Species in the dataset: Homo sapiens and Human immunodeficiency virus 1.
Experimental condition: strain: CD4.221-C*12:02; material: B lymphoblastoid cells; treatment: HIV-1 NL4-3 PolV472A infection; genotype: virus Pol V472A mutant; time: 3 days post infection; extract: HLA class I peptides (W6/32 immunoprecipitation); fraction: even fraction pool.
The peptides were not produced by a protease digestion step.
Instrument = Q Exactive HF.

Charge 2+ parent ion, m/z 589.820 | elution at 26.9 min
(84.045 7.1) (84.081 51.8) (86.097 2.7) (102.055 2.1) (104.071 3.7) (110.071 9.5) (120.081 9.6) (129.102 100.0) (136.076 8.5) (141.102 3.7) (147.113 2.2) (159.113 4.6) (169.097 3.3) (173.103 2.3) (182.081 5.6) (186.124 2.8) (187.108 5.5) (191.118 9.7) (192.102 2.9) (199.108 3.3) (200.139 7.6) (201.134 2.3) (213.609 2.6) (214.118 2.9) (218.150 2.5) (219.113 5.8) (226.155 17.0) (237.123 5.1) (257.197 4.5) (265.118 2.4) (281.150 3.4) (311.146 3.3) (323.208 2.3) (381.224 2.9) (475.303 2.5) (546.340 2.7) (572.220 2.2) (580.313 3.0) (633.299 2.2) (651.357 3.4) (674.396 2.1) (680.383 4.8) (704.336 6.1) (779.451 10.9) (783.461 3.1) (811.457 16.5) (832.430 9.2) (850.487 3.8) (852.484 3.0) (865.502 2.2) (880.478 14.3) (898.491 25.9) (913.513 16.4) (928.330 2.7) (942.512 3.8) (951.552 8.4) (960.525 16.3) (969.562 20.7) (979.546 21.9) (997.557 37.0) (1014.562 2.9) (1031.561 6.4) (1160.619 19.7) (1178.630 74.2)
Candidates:
#1 FAKKAGAHSVY [confident]
Share of listed intensity explained: 56%; Cleavages seen: 9 of 10; Source protein: Protein arginine N-methyltransferase 9 (PRMT9, Q6P2P2); Species: Homo sapiens
Explained peaks:
84.081,imm K-NH3
110.071,imm H
120.081,imm F
136.076,imm Y
182.081,y1
191.118,a2
219.113,b2
281.150,y2
475.303,b4
546.340,b5
633.299,y6
674.396,b7
704.336,y7
783.461,a8
811.457,b8
832.430,y8
880.478,b9-H2O
898.491,b9
942.512,y9-H2O
960.525,y9
969.562,a10
979.546,b10-H2O
997.557,b10
1031.561,y10
1178.630,p